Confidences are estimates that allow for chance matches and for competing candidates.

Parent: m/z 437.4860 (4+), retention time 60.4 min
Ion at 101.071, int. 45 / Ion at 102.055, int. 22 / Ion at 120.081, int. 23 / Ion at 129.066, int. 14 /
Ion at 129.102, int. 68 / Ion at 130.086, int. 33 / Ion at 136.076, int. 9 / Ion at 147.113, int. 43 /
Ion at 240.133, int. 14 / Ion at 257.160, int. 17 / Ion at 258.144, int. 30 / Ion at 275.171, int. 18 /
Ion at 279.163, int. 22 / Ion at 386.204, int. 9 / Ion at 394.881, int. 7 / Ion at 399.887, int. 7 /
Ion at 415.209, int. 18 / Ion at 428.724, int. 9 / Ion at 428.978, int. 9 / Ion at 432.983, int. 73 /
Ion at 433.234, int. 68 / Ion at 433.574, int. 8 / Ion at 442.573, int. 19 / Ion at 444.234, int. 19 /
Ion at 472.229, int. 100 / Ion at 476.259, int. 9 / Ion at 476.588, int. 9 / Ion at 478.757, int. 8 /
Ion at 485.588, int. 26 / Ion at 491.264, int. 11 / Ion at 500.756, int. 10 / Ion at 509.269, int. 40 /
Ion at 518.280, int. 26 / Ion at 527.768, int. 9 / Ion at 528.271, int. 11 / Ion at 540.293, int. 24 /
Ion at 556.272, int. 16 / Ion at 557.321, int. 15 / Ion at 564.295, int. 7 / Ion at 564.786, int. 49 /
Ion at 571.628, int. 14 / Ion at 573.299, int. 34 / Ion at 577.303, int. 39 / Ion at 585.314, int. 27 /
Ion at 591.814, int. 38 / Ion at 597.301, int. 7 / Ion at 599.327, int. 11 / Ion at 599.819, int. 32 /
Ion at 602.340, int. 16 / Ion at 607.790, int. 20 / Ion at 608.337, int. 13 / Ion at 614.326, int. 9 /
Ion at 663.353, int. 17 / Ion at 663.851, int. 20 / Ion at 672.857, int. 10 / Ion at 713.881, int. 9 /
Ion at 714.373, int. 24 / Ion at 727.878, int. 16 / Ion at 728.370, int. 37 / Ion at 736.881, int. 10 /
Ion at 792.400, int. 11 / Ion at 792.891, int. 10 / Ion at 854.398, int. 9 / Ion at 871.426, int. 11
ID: QFRGLQSRIEQEQK (99%)
Modified residues: none | Elemental formula: C74H123N25O24 | Mass error: -1.4 ppm | Backbone bonds with an ion: 6 of 13 | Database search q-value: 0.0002 | Measured neutral mass: 1745.915 Da
Annotation:
b4-NH3+: 472.229
p-H2O++++: 432.983
y1-H2O+: 129.102
p-NH3++++: 433.234
y9-NH3++: 564.786
a1+: 101.071
y1+: 147.113
y8++: 509.269
b12-NH3++: 728.370
y9++: 573.299
y1-NH3+: 130.086
b10-NH3++: 599.819
y2-NH3+: 258.144
b5-NH3+: 585.314
y13+++: 540.293
Imm-F: 120.081
Imm-E: 102.055
b11-NH3++: 663.851
b3-NH3+: 415.209
y2+: 275.171
y2-H2O+: 257.160
b11-H2O++: 663.353
b12-H2O++: 727.878
b5+: 602.340
b10++: 608.337
b10-H2O++: 599.327
b13-NH3++: 792.400
b12++: 736.881
y8-NH3++: 500.756
y3-H2O+: 386.204
b8-NH3++: 478.757
y9-H2O++: 564.295

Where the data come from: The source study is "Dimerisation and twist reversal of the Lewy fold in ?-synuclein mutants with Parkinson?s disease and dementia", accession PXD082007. Species sampled: Homo sapiens. Conditions of this sample: material: brain; extract: sarkosyl-insoluble fraction; method: label-free LC-MS/MS, Q Exactive Plus. Proteins were proteolysed with trypsin. The peptide ions were fragmented by HCD.